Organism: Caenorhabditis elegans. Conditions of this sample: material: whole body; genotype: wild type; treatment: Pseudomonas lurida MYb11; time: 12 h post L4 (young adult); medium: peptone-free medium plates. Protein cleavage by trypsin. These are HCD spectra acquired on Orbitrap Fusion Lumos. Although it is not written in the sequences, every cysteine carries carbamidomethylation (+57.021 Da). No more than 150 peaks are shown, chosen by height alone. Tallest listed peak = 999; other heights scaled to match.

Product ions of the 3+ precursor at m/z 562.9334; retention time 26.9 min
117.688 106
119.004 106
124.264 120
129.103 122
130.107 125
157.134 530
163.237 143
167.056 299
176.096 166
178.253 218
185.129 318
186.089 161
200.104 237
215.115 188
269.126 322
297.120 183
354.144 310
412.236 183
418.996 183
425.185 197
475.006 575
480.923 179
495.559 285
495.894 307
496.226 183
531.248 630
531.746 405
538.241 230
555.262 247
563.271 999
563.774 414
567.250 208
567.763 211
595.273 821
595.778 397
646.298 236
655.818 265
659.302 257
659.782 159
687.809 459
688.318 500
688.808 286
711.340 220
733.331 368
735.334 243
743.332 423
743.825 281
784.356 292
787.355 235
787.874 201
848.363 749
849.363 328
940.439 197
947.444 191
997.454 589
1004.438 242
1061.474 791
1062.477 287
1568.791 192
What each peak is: 129.103 y1-H2O, 157.134 a2, 185.129 b2, 186.089 internal QG, 200.104 internal AQ, 412.236 y3, 531.248 y10^2, 531.746 y10^2 iso1, 563.271 y12-CH4SO^2, 563.774 y12-CH4SO^2 iso1, 595.273 y12^2, 595.778 y12^2 iso1, 646.298 y5, 659.302 y14^2, 687.809 y15^2, 733.331 y6, 743.332 y16-NH3^2, 787.355 y17^2, 848.363 y7, 849.363 y7 iso1, 947.444 y8, 1004.438 y9, 1061.474 y10, 1062.477 y10 iso1
Plausible peptides:
- IAQGGAGAGGVDSSM[+15.9949]HQK, probability 99%
Modified residues: oxidation on M15 | Theoretical neutral mass: 1685.7791 Da | Mass error: -0.5 ppm | Intensity explained: 53% | Cleavages seen: 12 of 17 | Protein's organism: Caenorhabditis elegans